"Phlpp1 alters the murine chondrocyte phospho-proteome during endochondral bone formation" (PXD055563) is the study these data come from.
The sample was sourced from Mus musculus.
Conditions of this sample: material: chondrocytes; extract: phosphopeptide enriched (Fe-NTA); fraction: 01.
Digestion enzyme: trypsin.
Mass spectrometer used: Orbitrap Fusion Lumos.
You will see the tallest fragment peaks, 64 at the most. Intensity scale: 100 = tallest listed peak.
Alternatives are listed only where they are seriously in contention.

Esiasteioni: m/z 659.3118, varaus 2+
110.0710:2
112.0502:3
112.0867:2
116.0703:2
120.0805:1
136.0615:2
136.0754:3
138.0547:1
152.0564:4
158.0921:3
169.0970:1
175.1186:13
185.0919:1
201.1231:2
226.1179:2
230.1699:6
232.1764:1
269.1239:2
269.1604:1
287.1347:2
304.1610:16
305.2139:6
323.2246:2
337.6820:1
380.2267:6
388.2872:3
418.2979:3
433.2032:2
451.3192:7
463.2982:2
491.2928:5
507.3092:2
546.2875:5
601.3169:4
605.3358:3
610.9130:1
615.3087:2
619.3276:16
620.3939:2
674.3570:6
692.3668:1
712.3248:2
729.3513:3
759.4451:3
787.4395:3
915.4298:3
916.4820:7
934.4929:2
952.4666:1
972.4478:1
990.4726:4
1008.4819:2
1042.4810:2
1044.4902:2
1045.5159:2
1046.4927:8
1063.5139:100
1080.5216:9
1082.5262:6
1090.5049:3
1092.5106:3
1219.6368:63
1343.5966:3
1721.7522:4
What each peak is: y1 = 175.1186, y2 = 304.1610, y3 = 433.2032, y4 = 546.2875, b1 = 491.2928, b2 = 605.3358, y1-NH3 = 158.0921, y2-NH3 = 287.1347, y5-H3PO4 = 615.3087, y6-H3PO4 = 729.3513, b3-H3PO4 = 674.3570, b4-H3PO4 = 787.4395, b5-H3PO4 = 916.4820, b6-H3PO4 = 1045.5159, a1 = 463.2982, Imm-R-NH3 = 112.0867, tag ion = 305.2139
Best candidate: [TMTpro]-WNS[Phospho]IEER (confidence 0.99)
Modified residues: a TMTpro tag on the N-terminus and phosphorylation on S3
Error: +0.3 ppm
Explained intensity: 21%
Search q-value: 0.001
From protein: E3 ubiquitin-protein ligase CHIP (Stub1, Q9WUD1)
Residues: 148-154
Taxon: Mus musculus
Measured neutral mass: 1316.609 Da
Stretches of unproven order: none